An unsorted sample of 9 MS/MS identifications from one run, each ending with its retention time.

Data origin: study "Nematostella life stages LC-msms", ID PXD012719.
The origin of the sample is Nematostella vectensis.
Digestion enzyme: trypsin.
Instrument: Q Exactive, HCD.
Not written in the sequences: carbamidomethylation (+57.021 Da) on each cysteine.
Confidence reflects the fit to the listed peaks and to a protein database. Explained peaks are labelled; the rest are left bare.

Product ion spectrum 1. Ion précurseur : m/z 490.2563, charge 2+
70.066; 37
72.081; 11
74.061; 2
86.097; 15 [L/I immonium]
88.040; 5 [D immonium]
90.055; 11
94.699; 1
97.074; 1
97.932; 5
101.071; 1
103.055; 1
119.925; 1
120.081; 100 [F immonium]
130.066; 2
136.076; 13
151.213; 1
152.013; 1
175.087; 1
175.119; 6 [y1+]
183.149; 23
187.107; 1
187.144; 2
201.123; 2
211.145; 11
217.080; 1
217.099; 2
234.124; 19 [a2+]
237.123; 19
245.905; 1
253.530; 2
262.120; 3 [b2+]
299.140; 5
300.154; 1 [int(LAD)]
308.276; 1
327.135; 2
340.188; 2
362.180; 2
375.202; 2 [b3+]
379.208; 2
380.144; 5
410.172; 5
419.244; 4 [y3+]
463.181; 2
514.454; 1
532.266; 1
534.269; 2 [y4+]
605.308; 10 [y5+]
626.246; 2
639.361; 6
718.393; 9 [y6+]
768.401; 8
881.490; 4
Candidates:
1. NFLADMLR (confidence 0.99)
Likely interfering peptide: PLEFLFGR/2 at m/z 489.78, with b2+ 211.145, b3+ 340.188, y3+ 379.208, y5+ 639.361, y6+ 768.401, y7+ 881.490
Elution time: 106.6 minutes

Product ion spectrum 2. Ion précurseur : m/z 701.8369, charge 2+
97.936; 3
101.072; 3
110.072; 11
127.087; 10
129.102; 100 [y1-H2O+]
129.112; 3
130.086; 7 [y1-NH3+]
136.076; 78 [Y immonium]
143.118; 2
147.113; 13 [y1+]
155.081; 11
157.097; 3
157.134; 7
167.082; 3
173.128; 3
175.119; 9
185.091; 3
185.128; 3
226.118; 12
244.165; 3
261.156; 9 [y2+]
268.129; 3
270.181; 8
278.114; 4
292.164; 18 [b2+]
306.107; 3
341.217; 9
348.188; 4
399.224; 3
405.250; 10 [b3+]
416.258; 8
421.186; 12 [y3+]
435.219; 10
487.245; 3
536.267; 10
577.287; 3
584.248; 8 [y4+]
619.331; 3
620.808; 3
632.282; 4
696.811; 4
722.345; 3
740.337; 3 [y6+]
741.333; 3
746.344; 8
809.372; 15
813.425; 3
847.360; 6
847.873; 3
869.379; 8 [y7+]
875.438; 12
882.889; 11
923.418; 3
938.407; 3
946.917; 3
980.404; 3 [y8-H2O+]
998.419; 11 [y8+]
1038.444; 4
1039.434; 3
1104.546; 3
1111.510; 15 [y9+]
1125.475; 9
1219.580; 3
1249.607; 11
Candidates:
1. YKIEEGVYCNK (confidence 0.99)
Elution time: 52.2 minutes

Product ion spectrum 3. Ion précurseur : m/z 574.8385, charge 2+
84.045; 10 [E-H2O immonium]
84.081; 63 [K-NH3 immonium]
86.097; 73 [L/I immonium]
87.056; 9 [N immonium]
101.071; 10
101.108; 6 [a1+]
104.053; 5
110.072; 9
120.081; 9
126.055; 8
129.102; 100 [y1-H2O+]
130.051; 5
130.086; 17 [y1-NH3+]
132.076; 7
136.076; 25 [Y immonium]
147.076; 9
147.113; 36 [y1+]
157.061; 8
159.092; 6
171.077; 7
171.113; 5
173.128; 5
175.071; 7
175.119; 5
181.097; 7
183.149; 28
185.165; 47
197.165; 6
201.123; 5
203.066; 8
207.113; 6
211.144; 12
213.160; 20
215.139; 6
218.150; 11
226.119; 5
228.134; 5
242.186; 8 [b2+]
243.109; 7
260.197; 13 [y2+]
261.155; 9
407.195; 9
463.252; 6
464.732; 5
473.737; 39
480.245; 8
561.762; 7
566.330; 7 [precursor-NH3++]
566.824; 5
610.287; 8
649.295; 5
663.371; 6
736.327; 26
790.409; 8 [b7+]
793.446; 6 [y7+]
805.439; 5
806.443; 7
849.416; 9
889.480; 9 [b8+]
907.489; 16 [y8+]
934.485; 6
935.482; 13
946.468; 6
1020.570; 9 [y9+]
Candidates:
1. KLNAAEYVIK (confidence 0.99)
Elution time: 54.3 minutes

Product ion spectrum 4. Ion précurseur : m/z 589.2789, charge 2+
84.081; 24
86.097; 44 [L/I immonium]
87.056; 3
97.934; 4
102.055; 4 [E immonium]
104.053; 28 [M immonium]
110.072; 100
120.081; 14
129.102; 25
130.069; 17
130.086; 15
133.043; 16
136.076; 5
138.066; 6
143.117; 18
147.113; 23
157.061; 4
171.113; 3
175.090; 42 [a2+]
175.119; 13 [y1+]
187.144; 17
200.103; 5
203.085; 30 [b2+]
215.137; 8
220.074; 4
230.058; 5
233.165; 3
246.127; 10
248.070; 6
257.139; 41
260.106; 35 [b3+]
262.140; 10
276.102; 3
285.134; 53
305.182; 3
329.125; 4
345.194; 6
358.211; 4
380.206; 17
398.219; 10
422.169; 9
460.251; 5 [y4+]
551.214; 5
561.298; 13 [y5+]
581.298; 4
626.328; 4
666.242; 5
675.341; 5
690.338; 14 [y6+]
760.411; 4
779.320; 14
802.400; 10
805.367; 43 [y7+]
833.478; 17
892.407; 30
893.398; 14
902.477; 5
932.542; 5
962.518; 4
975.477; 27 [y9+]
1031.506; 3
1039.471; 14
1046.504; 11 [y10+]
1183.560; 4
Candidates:
1. MAGIDETGVER (confidence 0.99)
Likely interfering peptide: HFILDECDK/2 at m/z 588.77, with y1+ 147.113, y2+ 262.140, b2+ 285.134, b3+ 398.219, y3+ 422.169, y4+ 551.214, b5+ 626.328, y5+ 666.242, y6+ 779.320, y7+ 892.407, y8+ 1039.471
Elution time: 57.3 minutes

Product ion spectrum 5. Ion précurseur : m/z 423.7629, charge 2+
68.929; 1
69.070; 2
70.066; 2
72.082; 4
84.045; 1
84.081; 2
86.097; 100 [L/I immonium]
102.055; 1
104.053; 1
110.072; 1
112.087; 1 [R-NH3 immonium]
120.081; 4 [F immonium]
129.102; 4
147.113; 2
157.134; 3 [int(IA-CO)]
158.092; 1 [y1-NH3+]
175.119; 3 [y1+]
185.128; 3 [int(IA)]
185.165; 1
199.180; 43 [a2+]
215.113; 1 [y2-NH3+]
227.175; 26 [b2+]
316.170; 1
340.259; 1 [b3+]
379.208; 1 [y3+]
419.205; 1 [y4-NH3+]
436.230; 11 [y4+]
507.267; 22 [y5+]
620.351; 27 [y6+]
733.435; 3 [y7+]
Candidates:
1. ILIAGFGR (confidence 0.99)
Elution time: 81.3 minutes

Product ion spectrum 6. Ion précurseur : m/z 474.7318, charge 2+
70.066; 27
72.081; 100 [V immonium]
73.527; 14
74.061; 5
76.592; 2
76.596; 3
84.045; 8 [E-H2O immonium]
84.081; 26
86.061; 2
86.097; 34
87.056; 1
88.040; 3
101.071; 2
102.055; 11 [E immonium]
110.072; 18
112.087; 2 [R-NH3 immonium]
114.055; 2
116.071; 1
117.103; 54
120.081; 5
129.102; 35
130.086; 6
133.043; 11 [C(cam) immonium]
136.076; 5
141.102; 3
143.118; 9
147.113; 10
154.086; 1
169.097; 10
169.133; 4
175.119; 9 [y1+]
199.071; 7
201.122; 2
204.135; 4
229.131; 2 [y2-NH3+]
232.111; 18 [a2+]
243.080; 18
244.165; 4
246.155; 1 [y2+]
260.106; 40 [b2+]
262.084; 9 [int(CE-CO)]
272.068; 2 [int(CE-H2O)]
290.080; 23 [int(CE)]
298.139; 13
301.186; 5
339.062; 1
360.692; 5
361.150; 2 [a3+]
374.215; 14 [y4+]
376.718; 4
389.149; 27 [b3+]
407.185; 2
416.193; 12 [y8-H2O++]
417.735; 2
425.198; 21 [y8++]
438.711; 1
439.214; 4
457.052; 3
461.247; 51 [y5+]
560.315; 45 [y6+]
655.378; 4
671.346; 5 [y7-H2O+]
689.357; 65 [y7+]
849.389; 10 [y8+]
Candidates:
1. VCEVSGAAR (confidence 0.99)
Elution time: 45.2 minutes

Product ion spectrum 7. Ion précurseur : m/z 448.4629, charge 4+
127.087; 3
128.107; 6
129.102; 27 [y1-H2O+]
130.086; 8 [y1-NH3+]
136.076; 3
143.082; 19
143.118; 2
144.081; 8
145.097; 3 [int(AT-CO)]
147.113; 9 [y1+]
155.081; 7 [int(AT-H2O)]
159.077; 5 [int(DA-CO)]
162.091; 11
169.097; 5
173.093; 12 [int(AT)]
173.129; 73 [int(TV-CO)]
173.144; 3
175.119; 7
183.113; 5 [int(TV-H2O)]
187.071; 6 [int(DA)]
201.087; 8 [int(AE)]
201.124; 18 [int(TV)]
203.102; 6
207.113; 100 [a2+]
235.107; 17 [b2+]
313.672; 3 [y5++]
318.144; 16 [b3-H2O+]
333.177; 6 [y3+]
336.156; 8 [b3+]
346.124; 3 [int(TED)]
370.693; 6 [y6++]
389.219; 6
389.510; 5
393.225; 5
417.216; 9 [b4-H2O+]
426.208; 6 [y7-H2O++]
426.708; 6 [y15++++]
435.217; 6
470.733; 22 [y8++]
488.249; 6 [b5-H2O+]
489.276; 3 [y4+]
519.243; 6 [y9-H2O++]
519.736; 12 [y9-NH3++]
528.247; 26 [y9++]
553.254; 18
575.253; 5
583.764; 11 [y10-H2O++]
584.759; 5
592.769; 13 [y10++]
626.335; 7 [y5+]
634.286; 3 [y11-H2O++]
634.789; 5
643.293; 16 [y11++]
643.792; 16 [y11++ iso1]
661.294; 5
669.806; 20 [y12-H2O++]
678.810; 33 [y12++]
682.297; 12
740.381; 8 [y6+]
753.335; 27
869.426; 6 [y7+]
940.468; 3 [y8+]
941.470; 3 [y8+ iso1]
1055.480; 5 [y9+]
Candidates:
1. SFTVATEDAENHRGEK (confidence 0.99)
Elution time: 48.3 minutes

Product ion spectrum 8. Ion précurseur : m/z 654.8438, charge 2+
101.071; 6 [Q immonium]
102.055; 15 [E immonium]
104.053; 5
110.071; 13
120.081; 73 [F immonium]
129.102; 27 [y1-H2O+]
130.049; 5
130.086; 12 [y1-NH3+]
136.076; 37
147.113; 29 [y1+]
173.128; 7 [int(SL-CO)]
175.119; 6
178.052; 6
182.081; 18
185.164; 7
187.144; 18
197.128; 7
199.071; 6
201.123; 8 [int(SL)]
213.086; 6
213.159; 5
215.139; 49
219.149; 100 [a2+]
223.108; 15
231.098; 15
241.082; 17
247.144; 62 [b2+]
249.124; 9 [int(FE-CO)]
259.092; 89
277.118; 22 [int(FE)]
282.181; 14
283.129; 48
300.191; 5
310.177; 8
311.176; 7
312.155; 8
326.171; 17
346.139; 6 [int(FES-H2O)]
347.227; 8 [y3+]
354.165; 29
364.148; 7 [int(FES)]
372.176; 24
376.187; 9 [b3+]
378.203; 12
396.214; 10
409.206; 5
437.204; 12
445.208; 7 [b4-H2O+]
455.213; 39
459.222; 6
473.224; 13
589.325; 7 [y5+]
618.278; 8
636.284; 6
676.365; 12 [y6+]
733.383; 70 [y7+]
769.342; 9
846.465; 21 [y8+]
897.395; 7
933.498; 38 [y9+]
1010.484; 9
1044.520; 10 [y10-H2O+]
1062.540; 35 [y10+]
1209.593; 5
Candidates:
1. VFESLGSNQSIK (confidence 0.99)
Elution time: 64.1 minutes

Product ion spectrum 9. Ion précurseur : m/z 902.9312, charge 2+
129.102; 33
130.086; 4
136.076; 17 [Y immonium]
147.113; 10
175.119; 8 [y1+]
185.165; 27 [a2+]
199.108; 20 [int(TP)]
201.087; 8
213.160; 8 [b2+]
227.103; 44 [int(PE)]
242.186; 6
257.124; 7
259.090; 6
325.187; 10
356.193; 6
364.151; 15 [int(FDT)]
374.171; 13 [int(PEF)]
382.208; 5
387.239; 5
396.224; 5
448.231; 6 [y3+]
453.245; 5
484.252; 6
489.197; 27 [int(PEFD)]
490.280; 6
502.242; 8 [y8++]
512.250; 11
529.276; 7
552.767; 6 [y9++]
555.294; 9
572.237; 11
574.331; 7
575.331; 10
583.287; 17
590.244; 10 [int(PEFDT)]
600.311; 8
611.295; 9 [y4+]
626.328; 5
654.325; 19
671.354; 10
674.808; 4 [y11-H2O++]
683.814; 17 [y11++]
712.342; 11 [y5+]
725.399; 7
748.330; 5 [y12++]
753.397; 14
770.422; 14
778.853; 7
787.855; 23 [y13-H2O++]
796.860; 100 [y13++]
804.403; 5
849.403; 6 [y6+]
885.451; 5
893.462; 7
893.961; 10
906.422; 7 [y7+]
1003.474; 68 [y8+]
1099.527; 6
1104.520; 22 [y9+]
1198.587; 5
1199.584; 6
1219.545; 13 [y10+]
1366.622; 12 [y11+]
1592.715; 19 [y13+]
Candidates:
1. VIPEFDTPGHTYSWR (confidence 0.90)
Elution time: 83.9 minutes